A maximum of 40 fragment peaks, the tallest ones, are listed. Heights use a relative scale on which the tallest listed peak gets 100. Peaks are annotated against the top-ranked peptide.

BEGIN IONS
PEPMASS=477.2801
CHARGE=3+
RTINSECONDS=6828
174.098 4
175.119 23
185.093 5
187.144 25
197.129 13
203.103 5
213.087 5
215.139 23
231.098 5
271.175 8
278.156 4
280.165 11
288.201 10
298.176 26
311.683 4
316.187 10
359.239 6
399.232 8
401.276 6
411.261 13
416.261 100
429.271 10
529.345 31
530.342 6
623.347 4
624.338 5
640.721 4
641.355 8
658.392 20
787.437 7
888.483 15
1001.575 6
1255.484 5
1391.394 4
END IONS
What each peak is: 175.12 y1, 185.09 internal-TT-H2O, 187.14 a2, 197.13 b2-H2O, 203.10 internal-TT, 213.09 internal-TE-H2O, 215.14 b2, 231.10 internal-TE, 271.18 y2-NH3, 288.20 y2, 298.18 b3-H2O, 316.19 b3, 359.24 y3, 399.23 y4-NH3, 401.28 a4, 411.26 b4-H2O, 416.26 y4, 429.27 b4, 529.35 y5, 641.36 y6-NH3, 658.39 y6, 787.44 y7, 888.48 y8, 1001.58 y9
Candidates:
1. ITTIITEELGAIR	99%
Modifications: none
Backbone bonds with an ion: 11 of 12
Protein's organism: Cupriavidus metallidurans
Stretches of unproven order: I1-T2

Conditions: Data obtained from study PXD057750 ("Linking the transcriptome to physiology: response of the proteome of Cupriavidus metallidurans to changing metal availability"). The sample is from Cupriavidus metallidurans CH34. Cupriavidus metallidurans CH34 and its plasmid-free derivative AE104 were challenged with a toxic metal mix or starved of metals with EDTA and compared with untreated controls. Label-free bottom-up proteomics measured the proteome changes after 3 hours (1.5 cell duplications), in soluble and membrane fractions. Sample conditions: medium: Tris-buffered mineral salt medium with sodium gluconate. Digestion enzyme: trypsin. The fragmentation method was HCD, and the measurements were made on Orbitrap Exploris 480.